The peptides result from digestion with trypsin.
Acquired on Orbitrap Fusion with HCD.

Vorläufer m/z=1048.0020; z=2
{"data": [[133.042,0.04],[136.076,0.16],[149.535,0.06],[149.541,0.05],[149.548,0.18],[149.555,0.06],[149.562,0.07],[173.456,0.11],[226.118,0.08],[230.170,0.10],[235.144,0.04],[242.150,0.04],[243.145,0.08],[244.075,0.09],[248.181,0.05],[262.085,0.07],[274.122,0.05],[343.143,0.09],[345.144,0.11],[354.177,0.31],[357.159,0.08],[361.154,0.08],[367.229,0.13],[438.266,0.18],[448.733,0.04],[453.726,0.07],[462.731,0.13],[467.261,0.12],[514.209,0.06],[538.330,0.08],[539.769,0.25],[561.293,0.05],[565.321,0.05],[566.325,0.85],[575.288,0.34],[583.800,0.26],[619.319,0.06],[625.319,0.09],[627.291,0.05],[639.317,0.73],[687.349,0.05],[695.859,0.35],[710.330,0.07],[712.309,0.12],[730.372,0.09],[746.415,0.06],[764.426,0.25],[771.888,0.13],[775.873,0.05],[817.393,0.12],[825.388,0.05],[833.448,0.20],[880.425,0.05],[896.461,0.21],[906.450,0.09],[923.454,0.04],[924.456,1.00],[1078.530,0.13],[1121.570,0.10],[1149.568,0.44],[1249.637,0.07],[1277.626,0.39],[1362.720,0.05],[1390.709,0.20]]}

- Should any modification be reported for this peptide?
  Yep: a TMT 6/10/11-plex tag on the N-terminus, carbamidomethylation on C6 and carbamidomethylation on C12.

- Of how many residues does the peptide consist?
  16 residues.

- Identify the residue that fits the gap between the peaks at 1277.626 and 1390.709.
  It works out to 113.083, which fits leucine or isoleucine (L/I) (residue mass 113.084).

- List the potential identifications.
  1) [TMT6plex]-HAQPTC[Carbamidomethyl]PGAQLC[Carbamidomethyl]TVYY - secure, 99%

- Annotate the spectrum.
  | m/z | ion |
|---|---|
| 133.042 | immonium C(cam) |
| 136.076 | immonium Y |
| 226.118 | internal QP |
| 230.170 | whole tag |
| 242.150 | internal QL |
| 244.075 | internal TC[Carbamidomethyl]-18 |
| 262.085 | internal TC[Carbamidomethyl] |
| 274.122 | internal LC[Carbamidomethyl] |
| 343.143 | internal C[Carbamidomethyl]TV-18 |
| 345.144 | y2 |
| 354.177 | internal PGAQ |
| 361.154 | internal C[Carbamidomethyl]TV |
| 367.229 | b1 |
| 438.266 | b2 |
| 467.261 | internal PGAQL |
| 538.330 | a3 |
| 539.769 | b8(2+) |
| 566.325 | b3 |
| 575.288 | b9(2+) |
| 627.291 | internal PGAQLC[Carbamidomethyl] |
| 639.317 | b10(2+) |
| 687.349 | b11-17(2+) |
| 695.859 | b11(2+) |
| 746.415 | b5-18 |
| 764.426 | b5 |
| 775.873 | b12(2+) |
| 817.393 | b13-18(2+) |
| 896.461 | a6 |
| 906.450 | b6-18 |
| 924.456 | b6 |
| 1078.530 | b8 |
| 1121.570 | a9 |
| 1149.568 | b9 |
| 1249.637 | a10 |
| 1277.626 | b10 |
| 1362.720 | a11 |
| 1390.709 | b11 |